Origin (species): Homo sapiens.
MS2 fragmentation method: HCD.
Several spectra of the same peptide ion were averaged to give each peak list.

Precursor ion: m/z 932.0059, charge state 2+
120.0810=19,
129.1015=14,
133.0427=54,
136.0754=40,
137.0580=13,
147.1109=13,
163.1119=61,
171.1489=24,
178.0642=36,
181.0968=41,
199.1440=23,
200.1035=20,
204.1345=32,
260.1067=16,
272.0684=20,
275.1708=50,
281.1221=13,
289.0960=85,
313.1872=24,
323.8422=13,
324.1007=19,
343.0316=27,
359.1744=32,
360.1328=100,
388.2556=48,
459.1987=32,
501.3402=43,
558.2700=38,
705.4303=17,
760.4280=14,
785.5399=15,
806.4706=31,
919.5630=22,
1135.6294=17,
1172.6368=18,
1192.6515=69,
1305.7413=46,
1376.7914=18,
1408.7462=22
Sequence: VVC[Carbamidomethyl]QALGSEITGFLLAGK - 0.99
Modifications: carbamidomethylation on C3
Chemical formula: C83H139N21O25S
Calculated mass: 1861.9972 Da
Matched intensity: 72%
Bonds covered: 14 of 17
Protein: Secretoglobin family 1D member 1 (SCGB1D1, O95968)
Position in protein: 22-39
Taxon: Homo sapiens
Stretches of unproven order: S8-E9, G12-F13
Peak annotations:
imm. F 120.0810
y1-H2O 129.1015
imm. C(cam) 133.0427
y1 147.1109
a2 171.1489
b2 199.1440
internal QA 200.1035
y2 204.1345
internal VC[Carbamidomethyl] 260.1067
y3 275.1708
internal C[Carbamidomethyl]Q 289.0960
internal QAL 313.1872
b3 359.1744
internal C[Carbamidomethyl]QA 360.1328
y4 388.2556
internal VC[Carbamidomethyl]QA 459.1987
y5 501.3402
b5 558.2700
y7 705.4303
y8 806.4706
y9 919.5630
y11 1135.6294
y12 1192.6515
y13 1305.7413
y14 1376.7914